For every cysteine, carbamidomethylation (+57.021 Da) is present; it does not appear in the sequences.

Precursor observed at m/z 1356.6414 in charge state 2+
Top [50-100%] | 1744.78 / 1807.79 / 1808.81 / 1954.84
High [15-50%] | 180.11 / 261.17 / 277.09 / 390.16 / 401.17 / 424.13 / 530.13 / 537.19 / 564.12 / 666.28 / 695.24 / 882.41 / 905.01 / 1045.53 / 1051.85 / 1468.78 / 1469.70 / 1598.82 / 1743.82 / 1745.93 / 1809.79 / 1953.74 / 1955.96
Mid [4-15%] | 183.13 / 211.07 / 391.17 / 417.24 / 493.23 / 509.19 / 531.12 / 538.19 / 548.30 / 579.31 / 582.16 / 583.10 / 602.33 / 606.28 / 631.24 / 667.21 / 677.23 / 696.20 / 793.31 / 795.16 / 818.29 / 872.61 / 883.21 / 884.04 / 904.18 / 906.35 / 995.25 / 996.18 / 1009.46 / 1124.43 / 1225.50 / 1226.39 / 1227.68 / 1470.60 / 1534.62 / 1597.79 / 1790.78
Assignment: IM[+15.9949]EFSAPLPLENETEISESGM[+15.9949]TVR [99%]
Mods: oxidation on M2 and oxidation on M21
Elemental formula: C115H186N28O43S2
Error: +0.5 ppm
Matched intensity: 31%
From protein: Centrosomal protein of 170 kDa (CEP170, Q5SW79)
Measured neutral mass: 2711.268 Da
Order not shown by the fragments: I1-M2, S5-A6, P7-L8, P9-L10, E11-E13, E15-I16, S17-E18, G20-R24
Explained peaks: 1807.79 is y16, 882.41 is y8, 390.16 is b3, 666.28 is y6, 261.17 is b2, 695.24 is b6, 537.19 is b4, 579.31 is y5, 883.21 is y8 M+1, 667.21 is y6 M+1, 509.19 is a4, 1225.50 is y11, 391.17 is b3 M+1, 696.20 is b6 M+1, 1597.79 is y14, 1790.78 is y16-NH3, 1124.43 is y10, 677.23 is b6-H2O, 606.28 is b5-H2O, 904.18 is y16++, 1009.46 is y18++

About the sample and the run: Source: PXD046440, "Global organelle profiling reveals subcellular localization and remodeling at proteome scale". Organisms in this study: Homo sapiens and Human coronavirus OC43. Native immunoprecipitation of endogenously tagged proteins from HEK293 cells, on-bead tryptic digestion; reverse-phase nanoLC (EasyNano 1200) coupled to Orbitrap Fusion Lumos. Digestion of the proteins employed trypsin. Spectra were recorded on Orbitrap Fusion Lumos using HCD fragmentation. MS2 resolution: low (0.5 m/z tolerance).